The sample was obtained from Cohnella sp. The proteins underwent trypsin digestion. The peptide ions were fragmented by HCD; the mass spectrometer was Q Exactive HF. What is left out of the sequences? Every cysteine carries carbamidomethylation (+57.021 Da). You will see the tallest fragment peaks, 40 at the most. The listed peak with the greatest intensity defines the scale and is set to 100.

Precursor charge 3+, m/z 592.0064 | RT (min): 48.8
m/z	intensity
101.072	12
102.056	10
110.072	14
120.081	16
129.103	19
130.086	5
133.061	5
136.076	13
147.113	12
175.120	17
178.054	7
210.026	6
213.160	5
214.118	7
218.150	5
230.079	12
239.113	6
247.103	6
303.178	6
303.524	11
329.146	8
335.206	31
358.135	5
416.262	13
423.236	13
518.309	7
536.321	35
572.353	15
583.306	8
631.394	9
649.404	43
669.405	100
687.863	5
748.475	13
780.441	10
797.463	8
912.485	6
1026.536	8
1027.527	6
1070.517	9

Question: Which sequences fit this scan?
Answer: HTIAILVNDQPGVLQR
Chance of being right: 0.99

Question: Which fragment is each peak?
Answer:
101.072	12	immonium Q
102.056	10	?
110.072	14	immonium H
120.081	16	?
129.103	19	?
130.086	5	?
133.061	5	?
136.076	13	?
147.113	12	?
175.120	17	y1
178.054	7	?
210.026	6	?
213.160	5	internal-LV
214.118	7	internal-VN
218.150	5	?
230.079	12	internal-ND
239.113	6	b2
247.103	6	?
303.178	6	y2
303.524	11	?
329.146	8	internal-VND
335.206	31	y6(2+)
358.135	5	internal-NDQ
416.262	13	y3
423.236	13	b4
518.309	7	b5-H2O
536.321	35	b5
572.353	15	y5
583.306	8	?
631.394	9	b6-H2O
649.404	43	b6
669.405	100	y6
687.863	5	?
748.475	13	b7
780.441	10	y7-NH3
797.463	8	y7
912.485	6	y8
1026.536	8	y9
1027.527	6	?
1070.517	9	?

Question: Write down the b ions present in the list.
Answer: b2, b4, b5, b6 and b7.

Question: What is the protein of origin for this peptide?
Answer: Acetolactate synthase small subunit (ilvN, A0ABT6TMW6, Cohnella hashimotonis), residues 5 to 20.

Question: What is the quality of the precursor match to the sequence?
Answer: The m/z should be 592.0038 in theory, so the error is +4.3 ppm.